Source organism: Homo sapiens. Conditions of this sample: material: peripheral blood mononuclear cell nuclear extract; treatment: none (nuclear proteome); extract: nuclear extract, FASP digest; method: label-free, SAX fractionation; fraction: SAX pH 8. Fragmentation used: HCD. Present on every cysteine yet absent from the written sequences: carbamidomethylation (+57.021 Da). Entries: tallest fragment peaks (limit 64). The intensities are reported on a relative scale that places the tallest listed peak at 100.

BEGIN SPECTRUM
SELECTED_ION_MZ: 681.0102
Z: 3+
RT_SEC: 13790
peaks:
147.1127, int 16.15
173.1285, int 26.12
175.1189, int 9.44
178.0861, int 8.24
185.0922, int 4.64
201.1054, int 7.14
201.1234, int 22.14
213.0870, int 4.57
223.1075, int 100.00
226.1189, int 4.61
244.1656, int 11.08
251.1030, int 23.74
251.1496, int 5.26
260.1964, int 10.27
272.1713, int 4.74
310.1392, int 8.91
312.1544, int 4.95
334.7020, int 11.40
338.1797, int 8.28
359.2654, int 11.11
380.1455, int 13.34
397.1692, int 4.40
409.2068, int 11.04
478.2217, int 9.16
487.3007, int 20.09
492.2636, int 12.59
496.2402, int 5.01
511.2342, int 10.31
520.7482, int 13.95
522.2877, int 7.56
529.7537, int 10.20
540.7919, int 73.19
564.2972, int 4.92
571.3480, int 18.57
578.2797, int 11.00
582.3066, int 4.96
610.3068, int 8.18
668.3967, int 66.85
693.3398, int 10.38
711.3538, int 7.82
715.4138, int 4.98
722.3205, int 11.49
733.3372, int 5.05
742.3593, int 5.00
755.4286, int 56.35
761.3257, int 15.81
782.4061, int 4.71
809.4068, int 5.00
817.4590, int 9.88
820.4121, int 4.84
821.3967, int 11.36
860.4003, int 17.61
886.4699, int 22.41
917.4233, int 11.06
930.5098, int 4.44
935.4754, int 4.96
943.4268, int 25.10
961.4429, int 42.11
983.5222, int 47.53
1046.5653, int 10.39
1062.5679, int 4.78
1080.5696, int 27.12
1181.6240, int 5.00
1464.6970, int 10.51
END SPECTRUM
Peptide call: SYEMLHVTPPMSPPDVLK (0.99)
Chemical formula: C92H145N21O27S2
Theoretical neutral mass: 2040.0060 Da
Share of listed intensity explained: 78%
Backbone bonds with an ion: 13 of 17
Source protein: Sulfide:quinone oxidoreductase, mitochondrial (SQOR, Q9Y6N5)
Position in protein: 288-305
Neutral mass: 2040.009 Da
Stretches of unproven order: S1-Y2, M4-H6, P14-D15
Explained peaks:
147.1127 y1
260.1964 y2
359.2654 y3
571.3480 y5
668.3967 y6
334.7020 y6^2
755.4286 y7
886.4699 y8
983.5222 y9
492.2636 y9^2
1080.5696 y10
540.7919 y10^2
1181.6240 y11
251.1030 b2
380.1455 b3
761.3257 b6
860.4003 b7
961.4429 b8
529.7537 b9^2
578.2797 b10^2
1062.5679 y10-H2O
582.3066 y11-H2O^2
943.4268 b8-H2O
520.7482 b9-H2O^2
223.1075 a2
733.3372 a6
173.1285 int(VT-CO)
185.0922 int(SP)
201.1234 int(VT)
213.0870 int(PD)
251.1496 int(LH)
310.1392 int(PPD)
312.1544 int(PDV)
338.1797 int(HVT)
397.1692 int(SPPD)
409.2068 int(PPDV)
511.2342 int(EMLH)